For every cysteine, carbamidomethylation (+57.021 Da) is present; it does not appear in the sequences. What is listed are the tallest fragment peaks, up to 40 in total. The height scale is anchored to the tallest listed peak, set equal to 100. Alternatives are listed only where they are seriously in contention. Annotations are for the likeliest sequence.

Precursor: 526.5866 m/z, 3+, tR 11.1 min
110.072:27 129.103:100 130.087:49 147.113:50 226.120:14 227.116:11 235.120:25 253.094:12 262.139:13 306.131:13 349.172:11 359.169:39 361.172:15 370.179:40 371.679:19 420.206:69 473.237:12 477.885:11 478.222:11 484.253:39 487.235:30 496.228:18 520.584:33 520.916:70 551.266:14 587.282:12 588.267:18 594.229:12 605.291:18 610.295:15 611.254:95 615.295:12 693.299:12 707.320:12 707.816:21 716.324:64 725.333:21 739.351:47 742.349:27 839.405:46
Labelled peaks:
147.113 → y1 +K
262.139 → y2 +D
349.172 → y3 +S
605.291 → y5 +QQ
742.349 → y6 +H
371.679 → y6++
839.405 → y7 +P
420.206 → y7++
484.253 → y8++ +K
610.295 → y10++ +HD
359.169 → b3 +SRD
496.228 → b4 +H
611.254 → b5 +D
306.131 → b5++
739.351 → b6 +K
370.179 → b6++
487.235 → b8++ +PH
551.266 → b9++ +Q
615.295 → b10++ +Q
716.324 → b12++ +SD
129.103 → y1-H2O
130.087 → y1-NH3
587.282 → y5-H2O
588.267 → y5-NH3
227.116 → b2-NH3
478.222 → b4-H2O
594.229 → b5-NH3
361.172 → b6-H2O++
707.320 → b12-H2O++
707.816 → b12-NH3++
520.584 → prec-H2O+++
520.916 → prec-NH3+++
235.120 → internal PH
253.094 → internal DH
693.299 → internal PHQQSD
110.072 → H immonium
Top hit: SRDHDKPHQQSDK
P(correct): 99%
Elemental formula: C63H100N24O24; Mass error: +2.4 ppm; Explained intensity: 95%

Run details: Sample species: Homo sapiens. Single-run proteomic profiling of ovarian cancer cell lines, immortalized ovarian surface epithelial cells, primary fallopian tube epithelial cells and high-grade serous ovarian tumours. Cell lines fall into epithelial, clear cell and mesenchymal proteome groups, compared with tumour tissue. The sample: material: cell line; strain: A2780. Digestion was done with trypsin. Peptides were fragmented with HCD.